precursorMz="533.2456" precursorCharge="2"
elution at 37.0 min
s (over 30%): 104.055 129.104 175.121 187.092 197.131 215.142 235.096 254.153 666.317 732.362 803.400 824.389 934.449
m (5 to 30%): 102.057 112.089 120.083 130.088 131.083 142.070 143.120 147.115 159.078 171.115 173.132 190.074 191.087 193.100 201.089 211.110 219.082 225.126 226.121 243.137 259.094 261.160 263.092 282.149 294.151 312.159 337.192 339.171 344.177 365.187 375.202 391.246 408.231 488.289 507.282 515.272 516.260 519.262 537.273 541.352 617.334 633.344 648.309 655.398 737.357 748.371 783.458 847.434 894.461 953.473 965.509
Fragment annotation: [(803.400, "y7"), (235.096, "a2"), (104.055, "imm. M"), (934.449, "y8"), (175.121, "y1"), (732.362, "y6"), (617.334, "y5"), (263.092, "b2"), (488.289, "y4"), (375.202, "y3"), (102.057, "imm. E"), (112.089, "imm. R-NH3")]
Peptide call: MMADEIAER
Confidence in the match: very strong, 99%
Modifications: none; Chemical formula: C42H72N12O16S2; Theoretical neutral mass: 1064.4631 Da; Mass error: +12.7 ppm; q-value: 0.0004; Measured neutral mass: 1064.477 Da; Peptide ends: one end was not made by the enzyme; Order not shown by the fragments: A7-E8

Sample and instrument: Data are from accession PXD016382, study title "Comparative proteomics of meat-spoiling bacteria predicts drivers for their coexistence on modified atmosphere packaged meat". Recorded for this sample: material: bacterial cells; medium: meat simulation medium; time: exponential growth phase. Digestion protease: trypsin. These are HCD spectra acquired on Q Exactive HF-X.